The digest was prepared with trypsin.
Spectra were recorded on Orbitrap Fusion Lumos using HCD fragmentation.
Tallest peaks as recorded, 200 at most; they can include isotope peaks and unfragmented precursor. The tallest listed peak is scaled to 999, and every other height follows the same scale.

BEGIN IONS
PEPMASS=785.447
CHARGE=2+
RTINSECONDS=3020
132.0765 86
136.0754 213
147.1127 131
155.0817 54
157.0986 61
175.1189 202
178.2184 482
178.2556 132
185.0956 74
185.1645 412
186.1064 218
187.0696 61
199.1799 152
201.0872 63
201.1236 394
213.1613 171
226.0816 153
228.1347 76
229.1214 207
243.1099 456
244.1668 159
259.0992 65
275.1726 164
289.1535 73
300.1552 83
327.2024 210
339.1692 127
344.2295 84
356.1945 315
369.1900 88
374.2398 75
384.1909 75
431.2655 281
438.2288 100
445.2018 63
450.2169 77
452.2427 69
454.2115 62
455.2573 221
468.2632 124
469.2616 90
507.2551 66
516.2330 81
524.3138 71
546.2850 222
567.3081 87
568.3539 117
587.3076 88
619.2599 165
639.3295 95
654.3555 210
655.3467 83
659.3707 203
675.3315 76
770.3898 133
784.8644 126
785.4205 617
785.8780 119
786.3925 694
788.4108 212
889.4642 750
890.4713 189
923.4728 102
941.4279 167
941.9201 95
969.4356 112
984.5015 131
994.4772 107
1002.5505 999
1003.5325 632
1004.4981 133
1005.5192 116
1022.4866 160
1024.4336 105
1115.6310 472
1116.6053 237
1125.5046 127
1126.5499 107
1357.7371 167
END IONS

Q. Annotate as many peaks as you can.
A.
147.11,y(1)
275.17,y(3)
374.24,y(4)
431.27,y(5)
546.29,y(6)
659.37,y(7)
788.41,y(8)
889.46,y(9)
1002.55,y(10)
1115.63,y(11)
1357.74,y(13)
213.16,b(2)
327.20,b(3)
455.26,b(4)
568.35,b(5)
201.12,y(2)-NH3
770.39,y(8)-H2O
438.23,b(4)-NH3
185.16,a(2)
157.10,internal GV
228.13,internal IN
243.11,internal NQ
356.19,internal INQ
890.47,y(9) iso1

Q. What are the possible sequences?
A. VINQILTEIDGVGAK
Match probability: 99%
Other possibilities: none found

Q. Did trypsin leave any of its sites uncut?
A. There are none.

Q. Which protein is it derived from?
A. Uncharacterized protein (I4F81_004999, A0ACC3BWU2, Pyropia yezoensis), residues 618 to 632; it is shared, with other genes numbering 1.

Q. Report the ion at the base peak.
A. The ion at m/z 1002.5505 is y(10), corresponding to the last 10 residues (LTEIDGVGAK), charge 1+.

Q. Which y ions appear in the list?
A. y1, y3, y4, y5, y6, y7, y8, y9, y10, y11 and y13.